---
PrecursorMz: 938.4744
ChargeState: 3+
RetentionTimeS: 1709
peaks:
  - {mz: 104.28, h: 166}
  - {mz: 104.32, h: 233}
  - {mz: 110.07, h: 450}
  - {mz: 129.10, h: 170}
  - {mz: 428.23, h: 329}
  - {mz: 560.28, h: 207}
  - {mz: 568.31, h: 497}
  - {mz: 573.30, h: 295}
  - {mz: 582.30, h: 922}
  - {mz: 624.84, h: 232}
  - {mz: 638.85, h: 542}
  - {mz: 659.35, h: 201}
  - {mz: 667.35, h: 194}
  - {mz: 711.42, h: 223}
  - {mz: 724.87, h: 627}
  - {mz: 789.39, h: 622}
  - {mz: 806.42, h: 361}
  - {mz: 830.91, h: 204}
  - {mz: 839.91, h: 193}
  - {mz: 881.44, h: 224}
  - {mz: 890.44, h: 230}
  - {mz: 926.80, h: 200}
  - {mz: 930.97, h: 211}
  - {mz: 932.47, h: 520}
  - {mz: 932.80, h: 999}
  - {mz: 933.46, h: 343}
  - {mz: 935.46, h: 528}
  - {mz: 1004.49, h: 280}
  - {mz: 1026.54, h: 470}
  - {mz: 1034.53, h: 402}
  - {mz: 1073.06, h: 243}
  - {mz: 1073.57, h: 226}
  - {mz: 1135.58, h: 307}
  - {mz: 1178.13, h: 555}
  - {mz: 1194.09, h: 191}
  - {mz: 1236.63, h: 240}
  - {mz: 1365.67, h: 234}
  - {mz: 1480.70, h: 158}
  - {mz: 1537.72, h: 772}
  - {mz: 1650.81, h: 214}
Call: GRVDGLINNSHLGDETTVEFVQEGAR (confidence 99%)
Chemical formula: C118H189N37O43 | Theoretical neutral mass: 2812.3740 Da | Mass error: +9.7 ppm | Bonds covered: 14 of 25 | Protein: ATP synthase (SAMN02745219_02099, A0A1M6HU19) | Neutral mass: 2812.401 Da | Termini: one end was not made by the enzyme | Order not shown by the fragments: G1-D4, G5-I7, N8-S10, Q22-R26
Identified fragments: 560.28 -> y_5 | 659.35 -> y_6 | 806.42 -> y_7 | 935.46 -> y_8 | 1034.53 -> y_9 | 1135.58 -> y_10 | 1236.63 -> y_11 | 1365.67 -> y_12 | 1480.70 -> y_13 | 1537.72 -> y_14 | 1650.81 -> y_15 | 428.23 -> b_4 | 711.42 -> b_7 | 1026.54 -> b_10 | 582.30 -> b_11^2+ | 638.85 -> b_12^2+ | 667.35 -> b_13^2+ | 724.87 -> b_14^2+ | 789.39 -> b_15^2+ | 839.91 -> b_16^2+ | 890.44 -> b_17^2+ | 1004.49 -> b_19^2+ | 573.30 -> b_11-H2O^2+ | 830.91 -> b_16-H2O^2+ | 881.44 -> b_17-H2O^2+ | 930.97 -> b_18-H2O^2+ | 932.47 -> p-H2O^3+ | 932.80 -> p-NH3^3+ | 110.07 -> imm. H

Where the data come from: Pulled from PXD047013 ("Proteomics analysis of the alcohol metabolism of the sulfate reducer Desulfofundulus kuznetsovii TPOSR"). Sample source (organism): Desulfofundulus sp. TPOSR. The sample: strain: TPOSR (DSM 110707); genome: GCF_011393055.1; material: cells; treatment: methanol (20 mM) as electron donor; time: mid-exponential phase. The digesting enzyme was trypsin. Note that the data were acquired on Orbitrap Exploris 480 with HCD fragmentation.